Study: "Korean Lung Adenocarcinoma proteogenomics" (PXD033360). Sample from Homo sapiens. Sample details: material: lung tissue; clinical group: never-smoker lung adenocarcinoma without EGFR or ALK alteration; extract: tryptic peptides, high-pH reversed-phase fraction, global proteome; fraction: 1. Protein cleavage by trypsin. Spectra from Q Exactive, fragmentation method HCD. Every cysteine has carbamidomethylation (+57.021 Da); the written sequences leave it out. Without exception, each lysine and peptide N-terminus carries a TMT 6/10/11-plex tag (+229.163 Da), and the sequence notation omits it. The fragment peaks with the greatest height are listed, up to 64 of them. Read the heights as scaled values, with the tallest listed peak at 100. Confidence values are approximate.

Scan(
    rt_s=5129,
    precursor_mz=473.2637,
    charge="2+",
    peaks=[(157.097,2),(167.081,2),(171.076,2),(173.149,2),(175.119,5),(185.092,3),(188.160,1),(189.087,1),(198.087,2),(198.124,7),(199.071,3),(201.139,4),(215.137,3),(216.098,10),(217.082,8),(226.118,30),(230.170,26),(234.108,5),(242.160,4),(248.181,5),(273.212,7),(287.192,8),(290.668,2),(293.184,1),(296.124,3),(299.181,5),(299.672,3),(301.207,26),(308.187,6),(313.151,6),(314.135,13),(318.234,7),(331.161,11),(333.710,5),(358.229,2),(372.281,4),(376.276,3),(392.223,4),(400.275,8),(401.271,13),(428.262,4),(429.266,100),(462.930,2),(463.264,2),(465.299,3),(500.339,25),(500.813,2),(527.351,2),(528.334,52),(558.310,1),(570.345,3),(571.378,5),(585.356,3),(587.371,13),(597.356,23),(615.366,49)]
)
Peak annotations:
234.108	y2+ +QS
331.161	y3+ +P
301.207	b1+ +A
429.266	b2+ +Q
528.334	b3+ +V
615.366	b4+ +S
216.098	y2-H2O+
217.082	y2-NH3+
313.151	y3-H2O+
314.135	y3-NH3+
597.356	b4-H2O+
273.212	a1+
401.271	a2+
500.339	a3+
587.371	a4+
157.097	int(SP-CO)
167.081	int(SP-H2O)
185.092	int(SP)
198.124	int(PQ-CO)
226.118	int(PQ)
230.170	tag ion
Assignment: AQVSPQS [0.90]
Precursor error: -0.2 ppm
Bonds covered: 5 of 6
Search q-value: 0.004
Protein: Serine/arginine repetitive matrix protein 1 (SRRM1, Q8IYB3)
Location: 898-904
Organism: Homo sapiens